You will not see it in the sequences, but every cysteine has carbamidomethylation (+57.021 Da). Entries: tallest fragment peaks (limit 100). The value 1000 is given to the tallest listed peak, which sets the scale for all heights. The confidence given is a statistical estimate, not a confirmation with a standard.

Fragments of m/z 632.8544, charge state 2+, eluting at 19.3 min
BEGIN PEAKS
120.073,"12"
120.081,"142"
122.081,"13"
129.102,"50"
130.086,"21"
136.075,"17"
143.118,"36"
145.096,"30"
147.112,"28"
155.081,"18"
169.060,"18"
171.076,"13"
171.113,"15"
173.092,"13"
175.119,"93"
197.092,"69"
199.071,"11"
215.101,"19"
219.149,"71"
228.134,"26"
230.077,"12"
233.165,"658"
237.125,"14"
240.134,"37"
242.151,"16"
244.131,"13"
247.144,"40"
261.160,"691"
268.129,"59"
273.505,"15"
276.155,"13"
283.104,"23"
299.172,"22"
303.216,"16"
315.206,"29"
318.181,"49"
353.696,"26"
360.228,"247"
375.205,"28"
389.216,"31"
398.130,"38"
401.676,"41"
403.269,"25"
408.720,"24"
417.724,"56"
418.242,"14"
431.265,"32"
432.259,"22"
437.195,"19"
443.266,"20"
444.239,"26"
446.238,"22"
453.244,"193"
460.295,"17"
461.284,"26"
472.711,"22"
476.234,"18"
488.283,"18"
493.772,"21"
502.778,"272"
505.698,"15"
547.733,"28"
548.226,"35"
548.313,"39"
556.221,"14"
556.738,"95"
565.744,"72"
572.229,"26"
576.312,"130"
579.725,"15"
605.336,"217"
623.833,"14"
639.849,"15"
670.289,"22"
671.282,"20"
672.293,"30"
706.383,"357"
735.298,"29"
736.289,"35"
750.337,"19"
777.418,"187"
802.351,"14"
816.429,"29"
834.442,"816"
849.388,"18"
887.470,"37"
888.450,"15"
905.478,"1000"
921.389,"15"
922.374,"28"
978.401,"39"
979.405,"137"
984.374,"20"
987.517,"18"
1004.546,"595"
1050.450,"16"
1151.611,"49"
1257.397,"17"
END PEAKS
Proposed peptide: IFVAGATGSTGKR - 99%
Theoretical neutral mass: 1263.6935 Da
Error: +0.6 ppm
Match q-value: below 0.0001
Taxon: Pisum sativum
Order not fixed by the main ion series: none
Explained peaks: 120.08 -> imm F, 143.12 -> int(VA-CO), 145.10 -> int(AT-CO), 155.08 -> int(AT-H2O), 171.11 -> int(VA), 173.09 -> int(AT), 175.12 -> y1, 219.15 -> int(FV-CO), 228.13 -> int(VAG), 233.17 -> a2, 247.14 -> int(FV), 261.16 -> b2, 299.17 -> int(VAGA), 303.22 -> y2, 318.18 -> int(FVA), 353.70 -> y7^2, 360.23 -> b3, 375.21 -> int(FVAG), 389.22 -> y8^2, 403.27 -> a4, 408.72 -> y9-H2O^2, 417.72 -> y9^2, 431.27 -> b4, 444.24 -> y10-H2O^2, 453.24 -> y10^2, 460.30 -> a5, 461.28 -> y4, 488.28 -> b5, 493.77 -> y11-H2O^2, 502.78 -> y11^2, 548.31 -> y5, 576.31 -> y12^2, 605.34 -> y6, 706.38 -> y7, 777.42 -> y8, 816.43 -> y9-H2O, 834.44 -> y9, 887.47 -> b10-H2O, 888.45 -> y10-NH3, 905.48 -> b10, 987.52 -> y11-NH3, 1004.55 -> y11, 1151.61 -> y12

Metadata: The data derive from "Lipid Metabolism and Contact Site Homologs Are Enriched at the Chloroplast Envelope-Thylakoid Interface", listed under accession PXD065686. Organism(s): Lathyrus oleraceus. Experimental condition: material: chloroplast membrane fraction; extract: sucrose gradient membrane fraction, in-gel tryptic digest. Digestion of the proteins employed trypsin. MS/MS acquired on Orbitrap Eclipse.